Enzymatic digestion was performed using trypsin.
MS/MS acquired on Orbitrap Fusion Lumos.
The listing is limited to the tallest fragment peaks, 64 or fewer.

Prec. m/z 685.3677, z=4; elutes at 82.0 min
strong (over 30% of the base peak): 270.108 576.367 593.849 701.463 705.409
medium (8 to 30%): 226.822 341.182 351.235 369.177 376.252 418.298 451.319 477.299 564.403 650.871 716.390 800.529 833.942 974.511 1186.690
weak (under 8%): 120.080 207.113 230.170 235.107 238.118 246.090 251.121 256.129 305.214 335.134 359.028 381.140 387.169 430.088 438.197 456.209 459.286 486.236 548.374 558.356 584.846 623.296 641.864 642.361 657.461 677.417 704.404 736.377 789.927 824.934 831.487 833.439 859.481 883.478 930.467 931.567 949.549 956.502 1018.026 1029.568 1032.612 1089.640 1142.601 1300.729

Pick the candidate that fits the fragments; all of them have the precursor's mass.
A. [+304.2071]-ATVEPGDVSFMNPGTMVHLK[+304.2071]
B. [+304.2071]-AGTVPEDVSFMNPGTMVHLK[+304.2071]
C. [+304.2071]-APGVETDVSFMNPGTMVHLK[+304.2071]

Option A. Matched fragment ions of the b and y series: 21 for A, 18 for B and 18 for C.

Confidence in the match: secure
Assigned peaks:
451.319	y1
564.403	y2
701.463	y3
351.235	y3++
800.529	y4
931.567	y5
1032.612	y6
1089.640	y7
1186.690	y8
593.849	y8++
1300.729	y9
650.871	y9++
716.390	y10++
789.927	y11++
833.439	y12++
376.252	b1
477.299	b2
576.367	b3
705.409	b4
859.481	b6
974.511	b7
584.846	y8-H2O++
641.864	y9-H2O++
642.361	y9-NH3++
824.934	y12-NH3++
459.286	b2-H2O
558.356	b3-H2O
956.502	b7-H2O
1142.601	b9-H2O
548.374	a3
677.417	a4
831.487	a6
207.113	internal-SF-CO
235.107	internal-SF
238.118	internal-PGT-H2O
246.090	internal-MN
256.129	internal-PGT
270.108	internal-PGD
369.177	internal-PGDV
387.169	internal-PGTM
456.209	internal-PGDVS
486.236	internal-PGTMV
623.296	internal-PGTMVH
120.080	F immonium
305.214	whole tag
833.942	y12++ M+1